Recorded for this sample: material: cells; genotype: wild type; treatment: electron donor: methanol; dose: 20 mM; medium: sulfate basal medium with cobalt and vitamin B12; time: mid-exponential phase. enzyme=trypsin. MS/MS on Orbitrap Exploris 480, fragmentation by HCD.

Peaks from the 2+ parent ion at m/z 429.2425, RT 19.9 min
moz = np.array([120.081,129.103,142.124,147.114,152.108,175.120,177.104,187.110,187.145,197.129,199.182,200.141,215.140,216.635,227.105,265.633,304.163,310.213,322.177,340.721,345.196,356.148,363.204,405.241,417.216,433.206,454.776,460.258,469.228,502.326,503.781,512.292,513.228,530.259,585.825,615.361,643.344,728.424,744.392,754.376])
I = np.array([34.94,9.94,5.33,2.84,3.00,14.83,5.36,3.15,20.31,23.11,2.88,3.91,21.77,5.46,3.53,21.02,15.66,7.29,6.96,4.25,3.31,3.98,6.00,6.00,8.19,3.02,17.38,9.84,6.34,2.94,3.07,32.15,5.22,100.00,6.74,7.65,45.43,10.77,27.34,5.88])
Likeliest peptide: LTLPEER
Est. probability: 99%
Mods: none
Chemical formula: C37H64N10O13
Calculated monoisotopic mass: 856.4654 Da
Explained intensity: 62%
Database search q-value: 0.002
Residues the ladder does not order: none
Explained peaks: 175.120 y1, 304.163 y2, 433.206 y3, 530.259 y4, 265.633 y4²⁺, 643.344 y5, 322.177 y5²⁺, 744.392 y6, 215.140 b2, 513.228 y4-NH3, 197.129 b2-H2O, 310.213 b3-H2O, 187.145 a2, 227.105 int. PE, 356.148 int. PEE, 469.228 int. LPEE
Likely interfering peptide: AKYPPPEELIK [z=3] - 147.114 y1, 200.141 b2, 363.204 b3, 460.258 b4, 502.326 y4, 728.424 y6